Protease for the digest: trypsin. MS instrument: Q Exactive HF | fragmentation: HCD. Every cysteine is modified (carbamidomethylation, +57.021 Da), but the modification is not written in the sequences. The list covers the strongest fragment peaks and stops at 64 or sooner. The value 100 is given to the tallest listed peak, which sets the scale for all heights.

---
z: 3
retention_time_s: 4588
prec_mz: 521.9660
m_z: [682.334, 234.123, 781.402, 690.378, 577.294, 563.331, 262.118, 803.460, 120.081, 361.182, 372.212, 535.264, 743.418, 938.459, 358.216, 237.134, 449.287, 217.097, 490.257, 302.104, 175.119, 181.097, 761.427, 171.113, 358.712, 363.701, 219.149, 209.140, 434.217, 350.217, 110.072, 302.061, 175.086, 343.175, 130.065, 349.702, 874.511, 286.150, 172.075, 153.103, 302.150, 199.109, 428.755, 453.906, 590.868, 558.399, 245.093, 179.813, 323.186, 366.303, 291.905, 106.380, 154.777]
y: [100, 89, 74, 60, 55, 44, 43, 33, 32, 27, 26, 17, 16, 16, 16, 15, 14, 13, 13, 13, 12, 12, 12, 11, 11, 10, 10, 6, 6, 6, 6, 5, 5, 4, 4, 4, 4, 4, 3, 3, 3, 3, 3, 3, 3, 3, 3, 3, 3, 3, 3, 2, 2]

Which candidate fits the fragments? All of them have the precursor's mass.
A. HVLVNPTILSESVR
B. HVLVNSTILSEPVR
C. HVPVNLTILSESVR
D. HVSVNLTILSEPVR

A, that is, HVLVNPTILSESVR.

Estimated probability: 0.99
Ion assignments: y1 175.119, y4 490.257, y5 577.294, y6 690.378, y7 803.460, b2 237.134, b3 350.217, b4 449.287, b5 563.331, b7 761.427, b8 874.511, b7-H2O 743.418, b7-H2O²⁺ 372.212, b8-H2O²⁺ 428.755, a2 209.140, H immonium 110.072
Apparently also in the isolation window: NFVFTMQR, charge 2, m/z 521.76; its peaks: b2 262.118, y3 434.217, y4 535.264, y5 682.334, y6 781.402